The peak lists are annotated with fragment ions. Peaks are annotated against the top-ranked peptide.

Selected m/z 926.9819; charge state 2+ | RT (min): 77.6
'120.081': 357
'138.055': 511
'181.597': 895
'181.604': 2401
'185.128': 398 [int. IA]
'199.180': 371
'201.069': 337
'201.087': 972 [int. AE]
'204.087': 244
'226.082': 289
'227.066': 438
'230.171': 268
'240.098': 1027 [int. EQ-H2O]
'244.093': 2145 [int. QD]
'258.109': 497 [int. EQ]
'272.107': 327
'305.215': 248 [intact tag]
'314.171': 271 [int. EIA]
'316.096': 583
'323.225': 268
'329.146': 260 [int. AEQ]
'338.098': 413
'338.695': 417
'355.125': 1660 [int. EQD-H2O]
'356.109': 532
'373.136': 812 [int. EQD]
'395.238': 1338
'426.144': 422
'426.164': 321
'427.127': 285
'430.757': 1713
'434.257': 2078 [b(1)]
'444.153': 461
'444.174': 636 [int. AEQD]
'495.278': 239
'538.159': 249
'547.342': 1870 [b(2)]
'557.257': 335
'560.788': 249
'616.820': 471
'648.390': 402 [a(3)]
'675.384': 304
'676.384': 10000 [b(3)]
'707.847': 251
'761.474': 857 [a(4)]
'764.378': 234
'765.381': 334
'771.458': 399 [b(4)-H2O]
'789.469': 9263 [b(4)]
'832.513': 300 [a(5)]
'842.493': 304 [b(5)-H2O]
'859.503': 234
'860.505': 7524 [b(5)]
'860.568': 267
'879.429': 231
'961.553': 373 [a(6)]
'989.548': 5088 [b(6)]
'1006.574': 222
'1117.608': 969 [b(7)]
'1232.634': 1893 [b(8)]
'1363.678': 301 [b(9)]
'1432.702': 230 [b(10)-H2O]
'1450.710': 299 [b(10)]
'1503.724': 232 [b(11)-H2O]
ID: [TMTpro]-EIEIAEQDMSALIS
Chance of being right: 0.99
Chemical formula: C73[13C]7H134N16[15N]2O29S
Error: +1.7 ppm
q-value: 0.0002
From protein: S-adenosylhomocysteine hydrolase-like protein 1 (Ahcyl1, Q80SW1)
Observed mass: 1851.949 Da
Specificity: one end was not made by the enzyme

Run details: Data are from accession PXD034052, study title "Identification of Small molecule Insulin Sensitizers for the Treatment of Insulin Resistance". Taxonomy: Mus musculus. Proteins were digested with trypsin. Peptides were fragmented with HCD and the spectra were recorded on Orbitrap Eclipse.